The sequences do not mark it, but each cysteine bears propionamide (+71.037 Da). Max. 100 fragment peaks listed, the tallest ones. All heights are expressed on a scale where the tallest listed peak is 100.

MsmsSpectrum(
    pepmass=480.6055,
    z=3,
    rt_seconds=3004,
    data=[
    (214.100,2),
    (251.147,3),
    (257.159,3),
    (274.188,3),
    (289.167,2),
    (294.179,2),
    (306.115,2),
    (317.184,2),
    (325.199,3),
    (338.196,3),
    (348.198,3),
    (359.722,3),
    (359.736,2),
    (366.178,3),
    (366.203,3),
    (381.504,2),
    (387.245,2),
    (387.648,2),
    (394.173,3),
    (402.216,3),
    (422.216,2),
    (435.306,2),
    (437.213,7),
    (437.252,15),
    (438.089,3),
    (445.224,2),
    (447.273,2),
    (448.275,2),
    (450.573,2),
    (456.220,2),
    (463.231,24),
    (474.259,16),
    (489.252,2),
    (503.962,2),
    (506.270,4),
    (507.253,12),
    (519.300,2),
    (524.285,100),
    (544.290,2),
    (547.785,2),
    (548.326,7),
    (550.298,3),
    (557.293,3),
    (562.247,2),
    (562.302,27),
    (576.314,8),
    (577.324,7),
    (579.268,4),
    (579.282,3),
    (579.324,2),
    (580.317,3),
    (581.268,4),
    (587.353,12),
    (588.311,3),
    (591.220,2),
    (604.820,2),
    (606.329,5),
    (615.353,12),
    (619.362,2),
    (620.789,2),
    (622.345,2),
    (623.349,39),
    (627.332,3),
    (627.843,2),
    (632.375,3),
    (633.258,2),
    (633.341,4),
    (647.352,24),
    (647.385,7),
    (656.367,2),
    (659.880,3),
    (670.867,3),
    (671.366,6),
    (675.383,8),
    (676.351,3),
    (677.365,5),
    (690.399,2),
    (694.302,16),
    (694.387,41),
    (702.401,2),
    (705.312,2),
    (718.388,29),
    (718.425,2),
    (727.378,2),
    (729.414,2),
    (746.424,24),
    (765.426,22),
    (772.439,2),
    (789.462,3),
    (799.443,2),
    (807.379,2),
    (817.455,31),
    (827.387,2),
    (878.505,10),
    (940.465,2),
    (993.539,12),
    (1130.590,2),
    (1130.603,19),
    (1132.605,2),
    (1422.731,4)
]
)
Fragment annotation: {"y4": 524.285, "y6": 694.387, "y5": 623.349, "b8": 817.455, "b5": 562.302, "internal-PIHDIA": 647.352, "internal-PIHD": 463.231, "b7": 746.424, "y7": 765.426, "y3": 437.252, "y9": 993.539, "y4-NH3": 507.253, "y8": 878.505, "b6": 675.383, "internal-PIHDI": 576.314, "internal-HDIA": 437.213, "a6": 647.385, "y5-NH3": 606.329, "y6-NH3": 677.365, "y4-H2O": 506.270, "b12++": 633.341, "internal-IHD": 366.178, "y2": 274.188, "y12++": 670.867, "y2-NH3": 257.159, "b6++": 338.196, "a8": 789.462, "y10-NH3++": 557.293, "a7": 718.425, "b5-H2O": 544.290, "y10": 1130.590, "b8-H2O": 799.443, "y11++": 622.345, "b4": 447.273}
Peptide: VPIHDIAAVSYVR, 99%
Formula: C66H106N18O18
Precursor error: +1.0 ppm
Intensity explained: 64%
Protein match: Cerebral cavernous malformations 2 protein (CCM2, Q9BSQ5)
Position in protein: 134-146

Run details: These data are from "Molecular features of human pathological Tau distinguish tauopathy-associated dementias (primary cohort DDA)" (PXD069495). Taxon: Homo sapiens. The sample: material: cerebral cortex; clinical group: chronic traumatic encephalopathy; extract: sarkosyl-insoluble fraction. The enzyme used for digestion was trypsin. Measurements were performed with timsTOF Pro as the instrument.